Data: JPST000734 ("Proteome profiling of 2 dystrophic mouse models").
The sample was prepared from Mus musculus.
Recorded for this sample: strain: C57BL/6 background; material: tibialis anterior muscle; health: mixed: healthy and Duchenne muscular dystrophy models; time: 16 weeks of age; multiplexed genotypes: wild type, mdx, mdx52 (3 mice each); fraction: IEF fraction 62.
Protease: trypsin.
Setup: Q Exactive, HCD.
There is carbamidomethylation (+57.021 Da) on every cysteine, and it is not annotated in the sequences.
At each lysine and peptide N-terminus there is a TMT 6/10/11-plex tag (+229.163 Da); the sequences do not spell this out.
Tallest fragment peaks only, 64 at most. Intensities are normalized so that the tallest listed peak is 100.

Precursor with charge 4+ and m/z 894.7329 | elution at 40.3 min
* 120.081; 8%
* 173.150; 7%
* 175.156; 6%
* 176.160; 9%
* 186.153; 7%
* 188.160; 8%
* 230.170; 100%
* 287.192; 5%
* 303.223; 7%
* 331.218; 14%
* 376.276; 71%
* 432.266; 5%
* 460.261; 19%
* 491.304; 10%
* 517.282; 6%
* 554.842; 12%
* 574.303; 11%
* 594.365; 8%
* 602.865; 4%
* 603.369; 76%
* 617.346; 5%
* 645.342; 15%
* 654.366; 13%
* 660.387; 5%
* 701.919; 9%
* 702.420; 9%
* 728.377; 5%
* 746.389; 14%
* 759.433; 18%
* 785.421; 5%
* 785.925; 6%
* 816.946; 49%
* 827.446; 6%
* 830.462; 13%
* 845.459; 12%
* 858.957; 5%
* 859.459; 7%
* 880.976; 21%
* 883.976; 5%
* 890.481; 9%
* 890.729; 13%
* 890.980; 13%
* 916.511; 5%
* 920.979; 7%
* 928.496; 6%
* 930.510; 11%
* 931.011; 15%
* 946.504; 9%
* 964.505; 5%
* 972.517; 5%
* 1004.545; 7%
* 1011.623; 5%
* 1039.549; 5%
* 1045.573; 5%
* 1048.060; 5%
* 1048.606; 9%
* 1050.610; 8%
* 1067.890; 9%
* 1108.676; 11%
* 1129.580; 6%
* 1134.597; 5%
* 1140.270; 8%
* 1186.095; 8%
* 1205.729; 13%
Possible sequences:
- TEGGATVTVKDDQVFSM[Dioxidation]NPPKYDK (85%)
- another sequence or form (15%)
Modified residues: dioxidation on M17
Calculated monoisotopic mass: 3574.9000 Da
Cleavages seen: 22 of 23
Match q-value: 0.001
From protein: Myosin-4 (Myh4, Q5SX39)
Protein positions: 64-87
Species: Mus musculus
Measured neutral mass: 3574.902 Da
Peak identities: tag ion 230.17; y6^2 603.37; y1 376.28; b12^2 816.95; b13^2 880.98; b2 460.26; b11^2 759.43; b14^2 iso1 931.01; b5 645.34; b1 331.22; b6 746.39; internal-PPKYD 830.46; p-NH3^4 iso1 890.73; y3 654.37; p-NH3^4 iso2 890.98; y6 1205.73; y5^2 554.84; b7 845.46; y5 1108.68; b14^2 930.51; b4 574.30; y2 491.30; b10^2 iso1 702.42; p-NH3^4 890.48; b8 946.50; b10^2 701.92; y6-H2O^2 594.37; imm(F) 120.08; b18^2 1186.10; y10^2 iso1 859.46; a1 303.22; y9^2 iso1 785.93; b3 517.28; b7-H2O 827.45; b8-H2O 928.50; b9 1045.57; b6-H2O 728.38; a2 432.27; y12^2 972.52; y4 1011.62; y7^2 660.39; a5 617.35; y9^2 785.42; y10^2 858.96; y22^3 1039.55